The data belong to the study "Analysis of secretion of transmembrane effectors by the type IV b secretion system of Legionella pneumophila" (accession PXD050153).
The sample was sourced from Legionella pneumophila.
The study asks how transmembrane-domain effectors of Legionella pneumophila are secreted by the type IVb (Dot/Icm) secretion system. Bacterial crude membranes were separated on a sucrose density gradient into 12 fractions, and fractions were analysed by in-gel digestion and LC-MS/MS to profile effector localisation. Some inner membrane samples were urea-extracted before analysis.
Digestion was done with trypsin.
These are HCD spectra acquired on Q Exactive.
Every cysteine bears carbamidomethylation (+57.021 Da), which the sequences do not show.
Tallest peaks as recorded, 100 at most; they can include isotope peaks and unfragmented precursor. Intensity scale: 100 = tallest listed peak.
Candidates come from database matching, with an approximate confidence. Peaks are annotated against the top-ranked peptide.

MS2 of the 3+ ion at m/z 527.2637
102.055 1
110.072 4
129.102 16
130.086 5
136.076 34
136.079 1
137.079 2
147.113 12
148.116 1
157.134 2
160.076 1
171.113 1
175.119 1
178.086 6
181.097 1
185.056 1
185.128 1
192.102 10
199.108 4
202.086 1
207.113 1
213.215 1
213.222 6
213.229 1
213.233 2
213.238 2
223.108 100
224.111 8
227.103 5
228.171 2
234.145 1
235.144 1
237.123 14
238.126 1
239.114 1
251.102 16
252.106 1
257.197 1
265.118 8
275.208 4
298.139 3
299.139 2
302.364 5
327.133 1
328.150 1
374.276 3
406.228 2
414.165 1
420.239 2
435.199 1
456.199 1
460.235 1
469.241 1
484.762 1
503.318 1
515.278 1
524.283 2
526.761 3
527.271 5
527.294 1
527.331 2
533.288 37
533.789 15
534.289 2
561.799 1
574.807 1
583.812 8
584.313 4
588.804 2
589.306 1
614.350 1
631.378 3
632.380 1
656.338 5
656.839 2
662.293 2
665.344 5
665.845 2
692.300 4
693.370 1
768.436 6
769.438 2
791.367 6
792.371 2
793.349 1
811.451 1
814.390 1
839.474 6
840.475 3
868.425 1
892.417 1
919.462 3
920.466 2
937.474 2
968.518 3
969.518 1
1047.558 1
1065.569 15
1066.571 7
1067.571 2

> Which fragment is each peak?
102.06 immonium E, 110.07 immonium H, 129.10 y1-H2O, 130.09 y1-NH3, 136.08 immonium Y, 137.08 immonium Y iso1, 147.11 y1, 148.12 y1 iso1, 171.11 internal-TP-CO, 181.10 internal-TP-H2O, 199.11 internal-TP, 223.11 a2, 224.11 a2 iso1, 227.10 internal-PE, 228.17 internal-VK, 237.12 internal-YT-CO, 238.13 internal-YT-CO iso1, 251.10 b2, 252.11 b2 iso1, 257.20 y2-H2O, 265.12 internal-YT, 275.21 y2, 298.14 internal-PEA, 299.14 internal-YY-CO, 327.13 internal-YY, 328.15 internal-TPE, 374.28 y3, 414.17 b3, 420.24 y7++, 435.20 internal-PEAH, 484.76 y8++, 503.32 y4, 524.28 y9-H2O++, 533.29 y9++, 533.79 y9++ iso1, 534.29 y9++ iso2, 574.81 y10-H2O++, 583.81 y10++, 584.31 y10++ iso1, 614.35 y5-NH3, 631.38 y5, 632.38 y5 iso1, 656.34 y11-H2O++, 656.84 y11-H2O++ iso1, 665.34 y11++, 665.85 y11++ iso1, 692.30 internal-PEAHQE, 768.44 y6, 769.44 y6 iso1, 839.47 y7, 840.48 y7 iso1, 968.52 y8, 969.52 y8 iso1, 1047.56 y9-H2O, 1065.57 y9, 1066.57 y9 iso1, 1067.57 y9 iso2

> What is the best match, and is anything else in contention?
SYYTPEAHQEVKK
Posterior probability: 99%
Next best: -

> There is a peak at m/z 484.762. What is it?
The ion observed at m/z 484.762 is y8++. It represents the last 8 residues (EAHQEVKK), charge 2+.